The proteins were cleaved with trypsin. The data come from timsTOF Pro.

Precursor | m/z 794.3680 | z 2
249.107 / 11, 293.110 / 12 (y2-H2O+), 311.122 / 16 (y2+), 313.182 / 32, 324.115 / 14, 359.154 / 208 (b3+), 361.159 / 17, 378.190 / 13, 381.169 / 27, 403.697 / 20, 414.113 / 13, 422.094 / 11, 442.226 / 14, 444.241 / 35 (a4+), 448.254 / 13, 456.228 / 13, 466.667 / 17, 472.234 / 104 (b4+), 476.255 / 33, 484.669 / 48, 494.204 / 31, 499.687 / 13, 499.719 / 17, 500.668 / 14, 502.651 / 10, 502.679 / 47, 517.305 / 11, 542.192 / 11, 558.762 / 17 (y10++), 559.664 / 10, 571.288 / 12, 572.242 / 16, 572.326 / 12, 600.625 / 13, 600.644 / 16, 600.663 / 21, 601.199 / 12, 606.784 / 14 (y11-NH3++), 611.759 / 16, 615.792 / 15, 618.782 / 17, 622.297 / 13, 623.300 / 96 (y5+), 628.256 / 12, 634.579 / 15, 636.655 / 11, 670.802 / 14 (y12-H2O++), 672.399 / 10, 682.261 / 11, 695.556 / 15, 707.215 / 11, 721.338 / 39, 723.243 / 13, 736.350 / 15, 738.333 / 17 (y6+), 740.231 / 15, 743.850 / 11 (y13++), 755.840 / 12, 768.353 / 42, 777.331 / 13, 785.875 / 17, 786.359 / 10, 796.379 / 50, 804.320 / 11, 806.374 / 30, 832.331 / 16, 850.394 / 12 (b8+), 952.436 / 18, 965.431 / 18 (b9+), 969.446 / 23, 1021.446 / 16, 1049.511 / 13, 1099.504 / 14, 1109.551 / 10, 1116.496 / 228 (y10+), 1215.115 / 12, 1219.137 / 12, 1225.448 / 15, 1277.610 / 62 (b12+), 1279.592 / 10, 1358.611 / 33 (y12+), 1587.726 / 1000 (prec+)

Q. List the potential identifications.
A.
#1 TQEIPSGHDPSKYE 99%

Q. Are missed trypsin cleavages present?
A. Missed cleavage count: 1; located after K12.